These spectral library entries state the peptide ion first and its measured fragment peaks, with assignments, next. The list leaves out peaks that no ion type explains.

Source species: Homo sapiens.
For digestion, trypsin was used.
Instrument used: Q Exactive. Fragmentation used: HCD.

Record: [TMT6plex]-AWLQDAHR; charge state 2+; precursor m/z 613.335
101.071	3	imm. Q
110.072	42	imm. H
112.087	6	imm. R-NH3
158.093	7	y1-NH3
175.119	30	y1
230.170	100	tag ion
273.213	7	a1
301.208	11	b1
383.216	16	y3
487.286	8	b2
600.364	4	b3
843.456	16	b5
914.483	4	b6
Assignment confidence: firm

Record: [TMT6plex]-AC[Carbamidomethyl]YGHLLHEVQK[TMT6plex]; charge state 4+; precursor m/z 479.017
101.071	15	imm. Q
102.055	28	imm. E
110.072	100	imm. H
136.076	28	imm. Y
230.171	60	tag ion
251.150	9	internal-HL
301.208	13	b1
376.276	75	y1
409.694	35	b5++
461.239	19	b2
466.238	16	b6++
487.310	17	y2-NH3
504.336	28	y2
603.402	12	y3
681.325	28	b4
732.446	7	y4
818.383	12	b5
931.462	7	b6
Assignment confidence: firm